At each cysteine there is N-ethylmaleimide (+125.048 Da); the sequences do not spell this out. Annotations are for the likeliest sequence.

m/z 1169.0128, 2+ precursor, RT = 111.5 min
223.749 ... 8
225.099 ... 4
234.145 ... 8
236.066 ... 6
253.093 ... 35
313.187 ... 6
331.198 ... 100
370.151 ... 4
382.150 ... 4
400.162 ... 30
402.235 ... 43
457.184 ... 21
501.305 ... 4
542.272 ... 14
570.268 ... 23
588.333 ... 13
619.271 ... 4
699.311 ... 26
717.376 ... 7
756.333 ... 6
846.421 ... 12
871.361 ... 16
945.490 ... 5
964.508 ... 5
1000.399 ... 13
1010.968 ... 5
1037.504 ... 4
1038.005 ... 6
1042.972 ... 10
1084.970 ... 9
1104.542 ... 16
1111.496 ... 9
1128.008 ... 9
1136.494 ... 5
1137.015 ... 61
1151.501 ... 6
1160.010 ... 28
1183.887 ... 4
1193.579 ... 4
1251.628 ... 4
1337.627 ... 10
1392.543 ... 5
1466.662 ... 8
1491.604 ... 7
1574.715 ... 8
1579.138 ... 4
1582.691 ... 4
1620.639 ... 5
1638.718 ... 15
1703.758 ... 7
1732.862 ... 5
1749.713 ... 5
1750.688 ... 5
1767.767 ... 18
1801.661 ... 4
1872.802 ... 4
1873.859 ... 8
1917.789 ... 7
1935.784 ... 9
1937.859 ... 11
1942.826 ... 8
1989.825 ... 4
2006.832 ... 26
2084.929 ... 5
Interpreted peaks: y2 (234.145), y3 (331.198), y4 (402.235), y5 (501.305), y6 (588.333), y7 (717.376), y8 (846.421), y9 (945.490), y11 (1193.579), y13 (1337.627), y14 (1466.662), y16 (1638.718), y17 (1767.767), y19 (1937.859), y20 (2084.929), y20(2+) (1042.972), y21(2+) (1111.496), b2 (253.093), b3 (400.162), b4 (457.184), b5 (570.268), b6 (699.311), b7 (756.333), b8 (871.361), b9 (1000.399), b13 (1392.543), b14 (1491.604), b15 (1620.639), b16 (1749.713), b18 (1935.784), b19 (2006.832), y3-H2O (313.187), y16-CH4SO (1574.715), y17-CH4SO (1703.758), y19-CH4SO (1873.859), y20-CH4SO(2+) (1010.968), b3-H2O (382.150), b18-H2O (1917.789), b19-CH4SO (1942.826), a2 (225.099), a5 (542.272), precursor-CH4SO(2+) (1137.015), precursor-H2O(2+) (1160.010)
Top hit: DHFGIEGDEGSTM(+15.99)VEESVAPSK
Match probability: 99%
Modified residues: oxidation on M13
Precursor mass error: -0.2 ppm
Share of listed intensity explained: 85%
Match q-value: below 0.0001
Source protein: Rhea, isoform B (rhea, Q9VSL8)
Location: 416-437
Precursor neutral mass: 2336.011 Da

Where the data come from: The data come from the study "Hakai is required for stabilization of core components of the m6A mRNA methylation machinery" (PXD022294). Origin (species): Drosophila melanogaster. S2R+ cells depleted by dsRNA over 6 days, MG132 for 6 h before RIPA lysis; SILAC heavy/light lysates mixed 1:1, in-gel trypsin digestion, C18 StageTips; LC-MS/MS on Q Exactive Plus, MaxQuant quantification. Sample details: strain: S2R+; material: cells; genotype: control knockdown (lacZ dsRNA). The proteins were cleaved with trypsin. Instrument: Q Exactive Plus; fragmentation: HCD.